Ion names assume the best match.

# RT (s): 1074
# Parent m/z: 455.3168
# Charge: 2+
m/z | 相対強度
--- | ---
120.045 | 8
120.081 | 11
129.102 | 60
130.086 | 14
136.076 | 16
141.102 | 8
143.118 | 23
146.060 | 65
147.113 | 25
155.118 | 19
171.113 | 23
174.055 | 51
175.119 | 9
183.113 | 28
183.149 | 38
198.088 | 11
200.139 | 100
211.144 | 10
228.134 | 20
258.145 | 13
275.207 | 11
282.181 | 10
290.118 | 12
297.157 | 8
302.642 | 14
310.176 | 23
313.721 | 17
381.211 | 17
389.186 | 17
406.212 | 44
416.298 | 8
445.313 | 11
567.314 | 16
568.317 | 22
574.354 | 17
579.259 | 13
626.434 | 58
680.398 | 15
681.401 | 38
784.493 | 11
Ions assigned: 175.12 [y(1) +R]; 416.30 [y(3) +LK]; 626.43 [y(5) +PI]; 313.72 [y(5) 2+]; 171.11 [b(2) +GI]; 143.12 [a(2)]
Likeliest peptide: GILPILKR [90%]
Chemical formula: C43H80N12O9 | Calculated mass: 908.6171 Da | Error: +2.1 ppm | Backbone bonds with an ion: 4 of 7 | Protein match: assimilatory sulfite reductase (ferredoxin) (LOC100821707, A0A2K2D9J6) | Taxon: Brachypodium distachyon | Order taken from the database: G1-I2, P4-I5, L6-K7

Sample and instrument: Species: Brachypodium distachyon. Conditions of this sample: material: leaf; health: healthy; extract: co-immunoprecipitation eluate, in-gel trypsin digest. Digest: trypsin. Measured on Q Exactive HF (HCD).